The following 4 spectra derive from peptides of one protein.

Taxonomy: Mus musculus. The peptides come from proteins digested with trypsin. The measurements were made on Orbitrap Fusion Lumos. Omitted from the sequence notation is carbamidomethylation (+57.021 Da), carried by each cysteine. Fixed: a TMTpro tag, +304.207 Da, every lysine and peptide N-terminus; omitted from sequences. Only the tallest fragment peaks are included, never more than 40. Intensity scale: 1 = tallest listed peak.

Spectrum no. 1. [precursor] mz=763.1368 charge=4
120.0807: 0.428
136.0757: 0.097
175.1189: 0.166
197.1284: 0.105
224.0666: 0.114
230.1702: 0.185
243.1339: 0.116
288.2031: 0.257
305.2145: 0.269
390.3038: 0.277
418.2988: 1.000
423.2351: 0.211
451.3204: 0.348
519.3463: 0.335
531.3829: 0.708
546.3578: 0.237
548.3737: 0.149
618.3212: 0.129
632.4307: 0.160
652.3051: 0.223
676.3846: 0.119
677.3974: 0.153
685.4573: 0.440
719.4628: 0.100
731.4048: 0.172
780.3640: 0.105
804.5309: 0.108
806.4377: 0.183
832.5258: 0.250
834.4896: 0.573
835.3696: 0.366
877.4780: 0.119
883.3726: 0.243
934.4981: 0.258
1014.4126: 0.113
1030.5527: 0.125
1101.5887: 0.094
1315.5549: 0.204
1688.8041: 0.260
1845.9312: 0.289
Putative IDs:
1. LQMEAGLCEEQLNQADALLQSDIR (confidence 0.99)
Peaks accounted for: 175.1189 -> y1, 288.2031 -> y2, 618.3212 -> y5, 731.4048 -> y6, 1030.5527 -> y9, 1101.5887 -> y10, 418.2988 -> b1, 546.3578 -> b2, 677.3974 -> b3, 806.4377 -> b4, 877.4780 -> b5, 934.4981 -> b6, 390.3038 -> a1, 305.2145 -> cleaved tag

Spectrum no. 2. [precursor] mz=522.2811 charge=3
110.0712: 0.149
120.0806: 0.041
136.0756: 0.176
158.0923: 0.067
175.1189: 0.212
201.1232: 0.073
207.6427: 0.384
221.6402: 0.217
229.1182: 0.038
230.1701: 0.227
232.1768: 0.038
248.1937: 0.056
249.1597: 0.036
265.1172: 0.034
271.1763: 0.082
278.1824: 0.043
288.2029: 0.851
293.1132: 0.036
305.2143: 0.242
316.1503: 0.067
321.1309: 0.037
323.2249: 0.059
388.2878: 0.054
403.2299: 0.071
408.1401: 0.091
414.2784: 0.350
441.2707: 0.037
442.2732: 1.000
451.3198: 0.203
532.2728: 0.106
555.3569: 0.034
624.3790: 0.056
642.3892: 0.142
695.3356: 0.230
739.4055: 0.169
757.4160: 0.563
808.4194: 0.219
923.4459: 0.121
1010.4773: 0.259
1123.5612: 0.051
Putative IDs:
1. HISDLYEDLR (confidence 0.99)
Peaks accounted for: 175.1189 -> y1, 288.2029 -> y2, 403.2299 -> y3, 532.2728 -> y4, 695.3356 -> y5, 808.4194 -> y6, 923.4459 -> y7, 1010.4773 -> y8, 1123.5612 -> y9, 442.2732 -> b1, 221.6402 -> b1++, 555.3569 -> b2, 278.1824 -> b2++, 642.3892 -> b3, 757.4160 -> b4, 158.0923 -> y1-NH3, 271.1763 -> y2-NH3, 624.3790 -> b3-H2O, 739.4055 -> b4-H2O, 414.2784 -> a1, 201.1232 -> internal-IS, 229.1182 -> internal-DL, 265.1172 -> internal-YE-CO, 293.1132 -> internal-YE, 316.1503 -> internal-ISD, 408.1401 -> internal-YED, 110.0712 -> imm H, 136.0756 -> imm Y, 305.2143 -> cleaved tag

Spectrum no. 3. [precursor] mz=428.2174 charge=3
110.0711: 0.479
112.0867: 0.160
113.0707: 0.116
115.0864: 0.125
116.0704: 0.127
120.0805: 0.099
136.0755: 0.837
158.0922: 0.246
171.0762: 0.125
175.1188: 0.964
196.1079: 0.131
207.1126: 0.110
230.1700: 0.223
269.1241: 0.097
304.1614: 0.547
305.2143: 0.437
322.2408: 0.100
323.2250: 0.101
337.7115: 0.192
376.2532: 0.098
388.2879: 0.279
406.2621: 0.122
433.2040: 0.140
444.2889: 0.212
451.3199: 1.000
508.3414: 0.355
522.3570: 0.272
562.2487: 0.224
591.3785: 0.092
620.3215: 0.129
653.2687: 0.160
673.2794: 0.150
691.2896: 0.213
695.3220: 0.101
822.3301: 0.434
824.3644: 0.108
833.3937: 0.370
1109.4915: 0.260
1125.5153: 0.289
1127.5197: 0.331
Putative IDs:
1. RMEEEER (confidence 0.99)
Peaks accounted for: 175.1188 -> y1, 304.1614 -> y2, 433.2040 -> y3, 562.2487 -> y4, 691.2896 -> y5, 822.3301 -> y6, 158.0922 -> y1-NH3, 673.2794 -> y5-H2O, 112.0867 -> imm R-NH3, 305.2143 -> cleaved tag

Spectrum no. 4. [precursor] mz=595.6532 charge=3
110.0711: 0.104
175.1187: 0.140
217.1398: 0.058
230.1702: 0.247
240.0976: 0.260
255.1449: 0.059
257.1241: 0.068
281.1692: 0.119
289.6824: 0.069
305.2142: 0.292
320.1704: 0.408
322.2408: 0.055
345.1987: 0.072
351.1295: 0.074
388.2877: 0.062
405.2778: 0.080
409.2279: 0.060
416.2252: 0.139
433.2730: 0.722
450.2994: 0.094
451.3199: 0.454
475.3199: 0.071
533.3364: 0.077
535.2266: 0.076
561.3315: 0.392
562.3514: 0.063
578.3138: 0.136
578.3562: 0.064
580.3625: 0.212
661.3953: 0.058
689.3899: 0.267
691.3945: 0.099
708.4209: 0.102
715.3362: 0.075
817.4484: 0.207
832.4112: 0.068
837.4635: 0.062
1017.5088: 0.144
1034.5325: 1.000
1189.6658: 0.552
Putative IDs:
1. QQQQMEQEK (confidence 0.99)
Peaks accounted for: 451.3199 -> y1, 580.3625 -> y2, 708.4209 -> y3, 837.4635 -> y4, 433.2730 -> b1, 561.3315 -> b2, 689.3899 -> b3, 817.4484 -> b4, 562.3514 -> y2-H2O, 691.3945 -> y3-NH3, 405.2778 -> a1, 533.3364 -> a2, 661.3953 -> a3, 305.2142 -> cleaved tag

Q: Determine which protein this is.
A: Plectin (Plec, Q9QXS1).